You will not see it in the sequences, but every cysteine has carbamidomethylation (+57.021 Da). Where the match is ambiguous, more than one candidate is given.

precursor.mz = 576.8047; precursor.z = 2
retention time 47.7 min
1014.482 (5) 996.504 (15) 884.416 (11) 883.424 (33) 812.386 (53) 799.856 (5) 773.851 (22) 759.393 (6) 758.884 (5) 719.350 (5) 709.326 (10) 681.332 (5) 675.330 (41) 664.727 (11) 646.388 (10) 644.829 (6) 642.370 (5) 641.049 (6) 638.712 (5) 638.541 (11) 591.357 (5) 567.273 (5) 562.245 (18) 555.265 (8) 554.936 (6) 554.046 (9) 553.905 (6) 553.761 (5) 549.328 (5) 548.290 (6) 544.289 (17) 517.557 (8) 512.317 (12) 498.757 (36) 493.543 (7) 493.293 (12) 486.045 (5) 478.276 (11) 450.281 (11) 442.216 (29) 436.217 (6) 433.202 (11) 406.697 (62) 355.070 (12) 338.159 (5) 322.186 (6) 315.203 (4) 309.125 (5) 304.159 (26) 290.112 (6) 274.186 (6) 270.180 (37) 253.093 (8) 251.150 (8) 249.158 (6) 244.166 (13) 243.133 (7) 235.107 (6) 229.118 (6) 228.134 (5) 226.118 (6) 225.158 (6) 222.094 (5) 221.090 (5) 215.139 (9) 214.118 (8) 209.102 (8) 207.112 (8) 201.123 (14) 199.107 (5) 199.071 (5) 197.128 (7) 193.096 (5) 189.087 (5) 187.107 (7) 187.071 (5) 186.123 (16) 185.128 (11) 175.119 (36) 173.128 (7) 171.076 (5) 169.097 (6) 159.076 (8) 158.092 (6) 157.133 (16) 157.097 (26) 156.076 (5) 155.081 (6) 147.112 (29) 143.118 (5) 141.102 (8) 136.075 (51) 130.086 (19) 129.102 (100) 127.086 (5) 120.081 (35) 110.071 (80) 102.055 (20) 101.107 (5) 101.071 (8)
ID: GVLAHLEEER
ID confidence: 0.99
PTMs: none | Calculated monoisotopic mass: 1151.5935 Da | Precursor mass error: +1.2 ppm | Bond coverage: 9 of 9 | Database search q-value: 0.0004 | Termini: one end was not made by the enzyme | Order not shown by the fragments: none
Peaks accounted for: 129.102 -> a2, 110.071 -> H immonium, 406.697 -> y6^2+, 812.386 -> y6, 675.330 -> y5, 270.180 -> b3, 175.119 -> y1, 498.757 -> y8^2+, 883.424 -> y7, 442.216 -> y7^2+, 157.097 -> b2, 304.159 -> y2, 102.055 -> E immonium, 562.245 -> y4, 157.133 -> internal LA-CO, 996.504 -> y8, 450.281 -> a5, 185.128 -> internal LA, 433.202 -> y3, 478.276 -> b5, 215.139 -> internal LE-CO, 209.102 -> internal AH, 251.150 -> internal HL, 243.133 -> internal LE, 322.186 -> internal LAH, 548.290 -> y9^2+, 158.092 -> y1-NH3, 591.357 -> b6

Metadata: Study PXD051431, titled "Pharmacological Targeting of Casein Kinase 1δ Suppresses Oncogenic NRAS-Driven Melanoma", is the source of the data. The material is from Homo sapiens. Experimental condition: material: cells; treatment: bait: FLAG-S-USP46; extract: tandem affinity purification (anti-FLAG then S-protein). Digest: trypsin. Fragmentation was carried out by HCD, with Q Exactive as the instrument.